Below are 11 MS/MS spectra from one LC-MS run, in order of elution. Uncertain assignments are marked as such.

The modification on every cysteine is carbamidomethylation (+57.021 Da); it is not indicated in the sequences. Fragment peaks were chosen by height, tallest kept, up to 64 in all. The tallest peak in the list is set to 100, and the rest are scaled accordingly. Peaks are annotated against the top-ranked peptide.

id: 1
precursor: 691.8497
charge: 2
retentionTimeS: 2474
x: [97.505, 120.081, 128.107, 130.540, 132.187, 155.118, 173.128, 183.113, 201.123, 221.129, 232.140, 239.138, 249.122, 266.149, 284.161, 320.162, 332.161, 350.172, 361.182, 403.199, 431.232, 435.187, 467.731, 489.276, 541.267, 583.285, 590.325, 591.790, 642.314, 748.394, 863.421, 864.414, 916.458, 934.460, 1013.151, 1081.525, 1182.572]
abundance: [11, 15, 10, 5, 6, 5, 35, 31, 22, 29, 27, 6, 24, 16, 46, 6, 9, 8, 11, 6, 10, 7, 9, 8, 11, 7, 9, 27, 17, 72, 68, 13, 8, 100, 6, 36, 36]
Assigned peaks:
- y2 +GR, 232.14
- y3 +E, 361.18
- y4 +K, 489.28
- y5 +T, 590.33
- y7 +GT, 748.39
- y8 +D, 863.42
- y9 +A, 934.46
- y9²⁺, 467.73
- y10 +F, 1081.53
- y10²⁺, 541.27
- y11 +T, 1182.57
- y11²⁺, 591.79
- y12²⁺ +T, 642.31
- b2 +VT, 201.12
- b2-H2O, 183.11
- b3-H2O, 284.16
- b4-H2O, 431.23
- a2, 173.13
- int(TF-CO), 221.13
- int(TF), 249.12
- int(TFA), 320.16
- int(TTF-H2O), 332.16
- int(TTF), 350.17
- int(TFAD), 435.19
- imm. F, 120.08
Match: VTTFADGTTKEGR [99%]
Molecular formula: C58H95N17O22
Bonds covered: 10 of 12
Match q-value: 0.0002

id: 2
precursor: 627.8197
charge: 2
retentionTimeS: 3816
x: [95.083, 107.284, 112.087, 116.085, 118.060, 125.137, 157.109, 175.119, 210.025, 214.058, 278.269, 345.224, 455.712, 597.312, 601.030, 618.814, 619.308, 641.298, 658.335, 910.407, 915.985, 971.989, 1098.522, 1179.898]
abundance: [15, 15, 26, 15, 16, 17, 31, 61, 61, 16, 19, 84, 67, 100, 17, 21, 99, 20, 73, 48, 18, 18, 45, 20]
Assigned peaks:
- y1 +R, 175.12
- y3 +VA, 345.22
- y5 +HD, 597.31
- y9, 1098.52
- b5, 658.34
- b7 +HD, 910.41
- b7²⁺, 455.71
- y1-H2O, 157.11
- b5-NH3, 641.30
- prec-H2O²⁺, 618.81
- prec-NH3²⁺, 619.31
- imm. R-NH3, 112.09
Match: RSWLDHDVAR [90%]
Molecular formula: C54H83N19O16
Bonds covered: 4 of 9
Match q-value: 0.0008

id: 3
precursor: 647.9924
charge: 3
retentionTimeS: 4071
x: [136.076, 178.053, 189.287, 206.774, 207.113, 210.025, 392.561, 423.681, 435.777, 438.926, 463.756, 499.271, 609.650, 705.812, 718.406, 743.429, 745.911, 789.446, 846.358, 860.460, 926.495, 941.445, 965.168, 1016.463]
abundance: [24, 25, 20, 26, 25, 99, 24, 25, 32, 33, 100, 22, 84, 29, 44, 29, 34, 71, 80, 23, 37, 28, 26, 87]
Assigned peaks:
- y7, 718.41
- y8 +A, 789.45
- y9 +H, 926.50
- y9²⁺, 463.76
- y10²⁺ +A, 499.27
- y18³⁺, 609.65
- b8, 846.36
- b8²⁺, 423.68
- b10 +VA, 1016.46
- b14²⁺, 705.81
Match: DTRDSAEAVAHAADSKGLK [90%]
Molecular formula: C79H132N26O31
Bonds covered: 7 of 18
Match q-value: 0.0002

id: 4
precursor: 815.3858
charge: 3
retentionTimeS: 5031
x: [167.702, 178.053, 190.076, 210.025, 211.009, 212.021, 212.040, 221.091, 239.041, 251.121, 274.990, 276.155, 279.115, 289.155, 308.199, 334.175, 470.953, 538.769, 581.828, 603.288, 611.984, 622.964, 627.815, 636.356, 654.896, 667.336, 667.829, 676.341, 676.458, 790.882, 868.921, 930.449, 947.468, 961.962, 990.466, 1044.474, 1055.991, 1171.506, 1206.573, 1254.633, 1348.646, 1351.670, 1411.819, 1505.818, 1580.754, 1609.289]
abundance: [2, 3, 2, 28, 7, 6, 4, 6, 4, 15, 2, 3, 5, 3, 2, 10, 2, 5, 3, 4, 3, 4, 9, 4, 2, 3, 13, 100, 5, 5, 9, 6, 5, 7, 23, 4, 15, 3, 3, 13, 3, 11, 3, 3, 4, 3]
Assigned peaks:
- y7, 947.47
- y11, 1348.65
- y13 +TM, 1580.75
- y13²⁺, 790.88
- y15²⁺ +GV, 868.92
- y17²⁺ +GE, 961.96
- y18²⁺ +G, 990.47
- y19²⁺ +M, 1055.99
- b2 +YG, 221.09
- b3 +L, 334.18
- y7-NH3, 930.45
Match: YGLMGGEGVTMDSAKMQQQKER [90%]
Molecular formula: C100H166N30O35S3
Bonds covered: 8 of 21
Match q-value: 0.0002

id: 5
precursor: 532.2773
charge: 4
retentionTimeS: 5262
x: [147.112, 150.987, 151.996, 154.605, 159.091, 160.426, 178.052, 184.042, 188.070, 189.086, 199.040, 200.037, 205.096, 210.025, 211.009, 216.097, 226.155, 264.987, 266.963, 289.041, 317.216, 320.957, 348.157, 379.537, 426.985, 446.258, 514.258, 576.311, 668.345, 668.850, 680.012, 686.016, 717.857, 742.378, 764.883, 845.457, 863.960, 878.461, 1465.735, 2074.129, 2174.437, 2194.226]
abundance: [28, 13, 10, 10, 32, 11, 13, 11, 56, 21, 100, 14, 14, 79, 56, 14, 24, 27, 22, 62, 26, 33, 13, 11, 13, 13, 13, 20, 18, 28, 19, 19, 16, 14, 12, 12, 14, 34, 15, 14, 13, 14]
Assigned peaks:
- y1 +K, 147.11
- y3 +AV, 317.22
- y4 +E, 446.26
- y8, 878.46
- b14²⁺, 717.86
- y5-NH3, 576.31
- y14-NH3²⁺, 742.38
Match: ATNNPKSPTHTVEGVFEAVK [90%]
Molecular formula: C93H148N26O31
Bonds covered: 5 of 19
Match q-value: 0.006

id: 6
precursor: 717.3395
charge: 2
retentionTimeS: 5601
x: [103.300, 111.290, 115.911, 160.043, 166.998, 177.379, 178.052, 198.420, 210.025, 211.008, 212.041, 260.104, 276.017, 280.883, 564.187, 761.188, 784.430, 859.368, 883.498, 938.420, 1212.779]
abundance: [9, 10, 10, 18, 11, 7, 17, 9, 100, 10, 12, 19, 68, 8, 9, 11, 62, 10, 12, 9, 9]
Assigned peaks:
- y8, 784.43
- y9 +V, 883.50
- b2 +VC, 260.10
Match: VCMCVPSGPLASR [90%]
Molecular formula: C58H100N18O18S3
Bonds covered: 3 of 12
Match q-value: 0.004

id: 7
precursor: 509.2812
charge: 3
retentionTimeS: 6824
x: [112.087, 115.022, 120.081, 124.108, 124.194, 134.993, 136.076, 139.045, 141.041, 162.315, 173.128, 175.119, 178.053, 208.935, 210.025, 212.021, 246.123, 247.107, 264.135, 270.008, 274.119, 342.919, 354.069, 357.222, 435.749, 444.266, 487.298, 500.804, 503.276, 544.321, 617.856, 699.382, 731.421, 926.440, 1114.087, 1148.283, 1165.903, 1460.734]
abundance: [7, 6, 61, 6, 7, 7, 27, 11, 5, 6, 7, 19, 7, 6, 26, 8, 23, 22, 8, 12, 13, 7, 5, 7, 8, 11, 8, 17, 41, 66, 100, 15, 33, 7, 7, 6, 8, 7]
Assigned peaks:
- y1 +R, 175.12
- y4 +AIQ, 487.30
- y6 +PF, 731.42
- y7²⁺ +R, 444.27
- y8²⁺ +I, 500.80
- y9²⁺ +S, 544.32
- y10²⁺ +F, 617.86
- y11²⁺ +Y, 699.38
- y7-NH3²⁺, 435.75
- b2-H2O, 274.12
- a2, 264.14
- prec-H2O³⁺, 503.28
- int(SIR), 357.22
- imm. R-NH3, 112.09
- imm. F, 120.08
- imm. Y, 136.08
Match: QYFSIRPFAIQR [99%]
Molecular formula: C72H108N20O17
Bonds covered: 8 of 11
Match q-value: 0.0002

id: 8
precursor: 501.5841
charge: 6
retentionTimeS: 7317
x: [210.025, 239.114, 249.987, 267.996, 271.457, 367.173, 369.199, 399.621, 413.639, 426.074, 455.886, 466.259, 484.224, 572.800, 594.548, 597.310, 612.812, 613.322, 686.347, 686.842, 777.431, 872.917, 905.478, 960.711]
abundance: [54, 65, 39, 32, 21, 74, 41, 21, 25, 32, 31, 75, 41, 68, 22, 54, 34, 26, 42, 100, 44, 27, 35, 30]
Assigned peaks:
- y3 +GHR, 369.20
- y4 +D, 484.22
- y5 +I, 597.31
- y10²⁺, 612.81
- y11²⁺ +F, 686.35
- b2 +TH, 239.11
- b3 +Q, 367.17
- b8²⁺, 466.26
Match: THQPTRPLPDFEDVFERNVEIDGHR [90%]
Molecular formula: C131H198N40O42
Bonds covered: 8 of 24
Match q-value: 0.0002

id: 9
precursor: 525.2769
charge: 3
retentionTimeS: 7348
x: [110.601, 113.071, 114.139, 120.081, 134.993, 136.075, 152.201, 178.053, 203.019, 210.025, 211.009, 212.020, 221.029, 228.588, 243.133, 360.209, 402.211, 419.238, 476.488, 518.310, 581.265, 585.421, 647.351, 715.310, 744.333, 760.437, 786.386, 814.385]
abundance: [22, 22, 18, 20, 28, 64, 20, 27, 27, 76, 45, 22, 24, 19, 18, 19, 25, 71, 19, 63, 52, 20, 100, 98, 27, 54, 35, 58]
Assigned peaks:
- y3 +PFR, 419.24
- y4 +V, 518.31
- y5 +E, 647.35
- y6 +I, 760.44
- b5, 715.31
- b6 +V, 814.39
- y3-NH3, 402.21
- a6, 786.39
- int(IE), 243.13
- imm. F, 120.08
Match: QRDWEVIEVPFR [90%]
Molecular formula: C72H108N20O20
Bonds covered: 5 of 11
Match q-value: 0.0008

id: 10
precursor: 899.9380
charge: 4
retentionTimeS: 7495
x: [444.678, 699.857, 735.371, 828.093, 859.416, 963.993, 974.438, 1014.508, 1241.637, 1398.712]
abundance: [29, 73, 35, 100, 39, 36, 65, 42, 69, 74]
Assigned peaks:
- y11, 1398.71
- y11²⁺, 699.86
- y12²⁺ +A, 735.37
- b7, 859.42
- b8 +D, 974.44
Match: FSHNPYIDPDGVEVTELDVAPFNTHEQIKER [60%]

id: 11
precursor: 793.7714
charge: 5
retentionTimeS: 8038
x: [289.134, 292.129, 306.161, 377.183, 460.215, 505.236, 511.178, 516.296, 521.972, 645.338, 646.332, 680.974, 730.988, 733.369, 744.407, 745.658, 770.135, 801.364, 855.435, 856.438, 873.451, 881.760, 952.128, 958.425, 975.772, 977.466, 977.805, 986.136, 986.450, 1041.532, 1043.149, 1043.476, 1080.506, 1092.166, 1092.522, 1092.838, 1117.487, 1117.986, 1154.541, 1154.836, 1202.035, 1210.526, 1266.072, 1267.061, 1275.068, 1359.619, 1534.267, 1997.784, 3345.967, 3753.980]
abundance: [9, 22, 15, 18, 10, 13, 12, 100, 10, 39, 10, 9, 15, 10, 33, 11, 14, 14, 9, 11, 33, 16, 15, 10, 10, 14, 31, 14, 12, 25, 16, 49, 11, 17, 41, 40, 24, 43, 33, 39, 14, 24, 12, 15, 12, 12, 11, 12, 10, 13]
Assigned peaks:
- y2 +MR, 306.16
- y4 +PI, 516.30
- y5 +E, 645.34
- y6 +V, 744.41
- y7 +E, 873.45
- y9 +PA, 1041.53
- y23³⁺, 952.13
- y26³⁺ +GDT, 1043.15
- y27³⁺ +F, 1092.17
- b3 +VNY, 377.18
- b4 +Q, 505.24
- y2-NH3, 289.13
- y7-H2O, 855.44
- y7-NH3, 856.44
- y26³⁺+i, 1043.48
Match: VNYQWFGDTPDERCSHLVRWDFDPAEVEPIMR [90%]
Molecular formula: C177H254N48O53S2
Bonds covered: 11 of 31
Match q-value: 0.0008

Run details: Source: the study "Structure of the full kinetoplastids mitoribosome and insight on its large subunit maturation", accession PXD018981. The study covers Leishmania tarentolae and Trypanosoma cruzi cruzi. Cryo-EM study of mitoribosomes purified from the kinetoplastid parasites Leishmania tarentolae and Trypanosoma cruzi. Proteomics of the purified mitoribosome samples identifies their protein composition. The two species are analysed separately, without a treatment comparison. Digestion enzyme: trypsin. Spectra from Q Exactive.